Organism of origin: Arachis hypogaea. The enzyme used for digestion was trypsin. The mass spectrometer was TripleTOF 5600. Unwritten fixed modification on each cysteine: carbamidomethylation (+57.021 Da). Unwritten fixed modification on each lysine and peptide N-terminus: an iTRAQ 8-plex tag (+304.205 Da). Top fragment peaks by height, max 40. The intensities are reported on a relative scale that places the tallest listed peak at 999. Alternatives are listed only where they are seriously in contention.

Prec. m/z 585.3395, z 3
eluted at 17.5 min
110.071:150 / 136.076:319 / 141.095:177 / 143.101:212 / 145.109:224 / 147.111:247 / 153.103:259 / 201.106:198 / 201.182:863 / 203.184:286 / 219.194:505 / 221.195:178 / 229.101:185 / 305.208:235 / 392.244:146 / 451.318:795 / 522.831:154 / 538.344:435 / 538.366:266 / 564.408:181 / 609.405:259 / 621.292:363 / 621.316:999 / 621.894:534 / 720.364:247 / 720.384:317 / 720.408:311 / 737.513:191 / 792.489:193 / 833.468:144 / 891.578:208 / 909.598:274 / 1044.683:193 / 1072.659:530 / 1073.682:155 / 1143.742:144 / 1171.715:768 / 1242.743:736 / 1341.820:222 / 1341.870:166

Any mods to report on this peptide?
No reportable modification.

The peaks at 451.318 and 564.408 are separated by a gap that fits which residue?
Observed difference: 113.090. Matching residue: leucine or isoleucine (L/I). Residue mass: 113.084.

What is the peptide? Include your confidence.
SNDVIEPMIK
Est. probability: 99%

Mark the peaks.
b(1) at 392.244, y(1) at 451.318, y(2) at 564.408, b(3) at 621.316, b(4) at 720.384, y(4) at 792.489, b(5) at 833.468

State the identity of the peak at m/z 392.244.
At m/z 392.244 the ion is b(1), which denotes the first residue (S), charge 1+.

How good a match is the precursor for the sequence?
Compared with the calculated m/z (585.3375), the error amounts to +3.5 ppm.

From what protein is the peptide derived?
Valine--tRNA ligase, mitochondrial (Ahy_A10g047195, A0A445B1V1), residues 452 to 461 (other genes whose proteins hold it: 1).

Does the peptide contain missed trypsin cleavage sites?
Missed cleavages: none.